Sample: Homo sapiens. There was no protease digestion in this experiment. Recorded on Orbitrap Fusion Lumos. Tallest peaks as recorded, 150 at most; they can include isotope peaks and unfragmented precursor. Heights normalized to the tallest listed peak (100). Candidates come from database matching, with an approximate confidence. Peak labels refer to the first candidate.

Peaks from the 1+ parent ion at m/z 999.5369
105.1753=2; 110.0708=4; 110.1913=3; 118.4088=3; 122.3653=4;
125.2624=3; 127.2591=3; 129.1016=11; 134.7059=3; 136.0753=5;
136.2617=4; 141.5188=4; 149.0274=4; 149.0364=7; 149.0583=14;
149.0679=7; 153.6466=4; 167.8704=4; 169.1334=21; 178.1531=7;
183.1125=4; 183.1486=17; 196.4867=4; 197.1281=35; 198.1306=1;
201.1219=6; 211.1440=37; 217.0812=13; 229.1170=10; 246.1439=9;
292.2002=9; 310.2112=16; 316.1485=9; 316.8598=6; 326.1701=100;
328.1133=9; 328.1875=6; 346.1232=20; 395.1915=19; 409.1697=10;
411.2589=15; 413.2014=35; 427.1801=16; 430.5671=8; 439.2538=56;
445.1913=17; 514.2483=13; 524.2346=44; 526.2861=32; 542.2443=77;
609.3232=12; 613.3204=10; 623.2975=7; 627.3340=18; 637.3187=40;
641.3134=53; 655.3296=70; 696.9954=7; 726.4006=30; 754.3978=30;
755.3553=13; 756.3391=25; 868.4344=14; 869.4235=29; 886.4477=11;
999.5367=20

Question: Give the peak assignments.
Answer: a2 183.1486 | b2 211.1440 | y2 246.1439 | b3 310.2112 | internal-VES 316.1485 | internal-PVE 326.1701 | internal-ESE-H2O 328.1133 | internal-ESE 346.1232 | a4 411.2589 | internal-PVES 413.2014 | b4 439.2538 | internal-VESE 445.1913 | b5 526.2861 | internal-PVESE 542.2443 | a6 627.3340 | b6-H2O 637.3187 | internal-PVESEV 641.3134 | b6 655.3296 | a7 726.4006 | b7 754.3978 | b8 868.4344 | y8-NH3 869.4235 | y8 886.4477 | p 999.5367

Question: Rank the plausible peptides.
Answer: IPVESEVNL
Certainty: 99%
Competing matches: none close

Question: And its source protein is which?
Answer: Lymphoid-specific helicase (HELLS, Q9NRZ9), residues 550 to 558.